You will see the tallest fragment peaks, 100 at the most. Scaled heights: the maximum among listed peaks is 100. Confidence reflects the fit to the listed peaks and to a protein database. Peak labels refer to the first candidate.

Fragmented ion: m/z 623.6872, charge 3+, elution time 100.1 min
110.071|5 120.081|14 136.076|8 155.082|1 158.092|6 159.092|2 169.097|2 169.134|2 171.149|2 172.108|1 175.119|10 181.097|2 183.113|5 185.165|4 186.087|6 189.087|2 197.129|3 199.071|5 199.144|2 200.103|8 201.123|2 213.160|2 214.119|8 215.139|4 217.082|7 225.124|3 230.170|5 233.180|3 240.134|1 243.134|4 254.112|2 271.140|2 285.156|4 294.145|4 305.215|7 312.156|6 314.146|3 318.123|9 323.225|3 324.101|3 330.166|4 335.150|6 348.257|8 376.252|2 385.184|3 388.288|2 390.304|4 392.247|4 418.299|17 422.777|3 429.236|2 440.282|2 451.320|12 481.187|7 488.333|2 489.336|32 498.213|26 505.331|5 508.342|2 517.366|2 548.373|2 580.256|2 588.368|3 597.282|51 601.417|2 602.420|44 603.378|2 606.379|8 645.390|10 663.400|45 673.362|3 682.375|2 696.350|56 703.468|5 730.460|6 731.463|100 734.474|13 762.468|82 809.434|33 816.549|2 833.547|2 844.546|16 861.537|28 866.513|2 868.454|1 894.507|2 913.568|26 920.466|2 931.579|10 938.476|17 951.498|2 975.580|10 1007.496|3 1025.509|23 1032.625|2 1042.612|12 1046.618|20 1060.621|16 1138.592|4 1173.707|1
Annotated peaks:
y1 +R 175.119
y2 +C(cam) 335.150
y3 +Y 498.213
y4 +V 597.282
y5 +V 696.350
y6 +L 809.434
y7 +E 938.476
y8 +S 1025.509
y9 +L 1138.592
b1 +(tmtpro)-I 418.299
b2 +A 489.336
b3 +L 602.420
b4 +E 731.463
b5 +L 844.546
b6 +S 931.579
b7 +E 1060.621
b8 +L 1173.707
y1-17 158.092
y2-17 318.123
y3-17 481.187
y4-17 580.256
y7-18 920.466
y8-18 1007.496
b6-18 913.568
b7-18 1042.612
a1 390.304
a4 703.468
a5 816.549
a7 1032.625
internal VV-28 171.149
internal LS-18 183.113
internal LV-28 185.165
internal SE-28 189.087
internal SE-18 199.071
internal VV 199.144
internal LS 201.123
internal LV 213.160
internal LE-28 215.139
internal SE 217.082
internal LE-18 225.124
internal LE 243.134
internal ELS-18 312.156
internal YC(cam) 324.101
internal ELS 330.166
internal SELV 429.236
Imm-Y 136.076
whole tag 305.215
Likeliest peptide: (tmtpro)-IALELSELVVYC(cam)R [confident, 99%]
Modifications: a TMTpro tag on the N-terminus and carbamidomethylation on C12
Chemical formula: C78[13C]7H142N18[15N]2O24S
Monoisotopic mass: 1868.0402 Da
Error: -0.2 ppm
Matched intensity: 62%
Cleavages seen: 12 of 12
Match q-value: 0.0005
Protein: 1-phosphatidylinositol 4,5-bisphosphate phosphodiesterase gamma-1 (Plcg1, P10686)
Protein positions: 949-961
Protein's organism: Rattus norvegicus
Stretches of unproven order: none

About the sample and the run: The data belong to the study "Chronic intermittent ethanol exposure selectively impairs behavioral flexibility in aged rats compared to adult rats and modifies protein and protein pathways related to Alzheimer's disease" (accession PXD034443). The sample was sourced from Rattus norvegicus. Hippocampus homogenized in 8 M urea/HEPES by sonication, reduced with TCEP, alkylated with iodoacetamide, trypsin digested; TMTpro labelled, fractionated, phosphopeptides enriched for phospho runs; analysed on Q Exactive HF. Experimental condition: material: hippocampus; time: young adult (8 weeks old at start); tmt mix: ethanol gavage and water gavage rats; fraction: 10. Enzyme: trypsin. The experiment used Q Exactive HF as its mass spectrometer.